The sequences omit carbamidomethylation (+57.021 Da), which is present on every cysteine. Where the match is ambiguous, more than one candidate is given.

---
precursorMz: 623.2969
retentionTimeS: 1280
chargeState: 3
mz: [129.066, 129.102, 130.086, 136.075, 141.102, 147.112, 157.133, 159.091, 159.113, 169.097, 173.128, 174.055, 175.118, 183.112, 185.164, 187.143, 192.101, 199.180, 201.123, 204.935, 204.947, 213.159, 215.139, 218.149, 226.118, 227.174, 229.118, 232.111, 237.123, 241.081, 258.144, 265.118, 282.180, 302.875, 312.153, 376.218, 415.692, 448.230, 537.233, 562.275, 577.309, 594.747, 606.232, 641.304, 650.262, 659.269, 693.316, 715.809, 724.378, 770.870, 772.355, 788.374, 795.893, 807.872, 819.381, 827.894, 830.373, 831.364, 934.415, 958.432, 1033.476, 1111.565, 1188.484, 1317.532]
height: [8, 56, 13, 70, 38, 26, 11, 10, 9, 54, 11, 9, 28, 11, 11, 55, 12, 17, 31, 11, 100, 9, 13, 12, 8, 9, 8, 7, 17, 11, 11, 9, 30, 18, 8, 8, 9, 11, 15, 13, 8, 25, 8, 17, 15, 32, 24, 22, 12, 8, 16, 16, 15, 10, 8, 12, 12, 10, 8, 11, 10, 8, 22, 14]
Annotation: 175.12 y1 +R, 448.23 y3 +CI, 562.28 y4 +N, 693.32 y5 +M, 830.37 y6 +H, 415.69 y6(2+), 958.43 y7 +Q, 537.23 y8(2+) +D, 1188.48 y9 +N[Deamidated], 594.75 y9(2+), 1317.53 y10 +E, 659.27 y10(2+), 715.81 y11(2+) +I, 772.36 y12(2+) +L, 807.87 y13(2+) +A, 650.26 y10-H2O(2+), 129.10 a2, 282.18 internal-PAL
Rank 1: GVPALIEN[Deamidated]DQHMNCIR
How sure: very strong
Competing matches: none
Mods: deamidation on N8; Formula: C77H126N24O26S2; Calculated mass: 1866.8717 Da; Error: -1.5 ppm; Cleavages seen: 12 of 15; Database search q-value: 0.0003; Protein match: Glycogen debranching enzyme (Agl, F8VPN4); Location: 270-285; Order not shown by the fragments: G1-P3, C14-I15

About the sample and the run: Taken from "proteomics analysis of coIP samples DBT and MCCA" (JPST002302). Species: Mus musculus. The digesting enzyme was trypsin. Data were collected with HCD fragmentation on Q Exactive.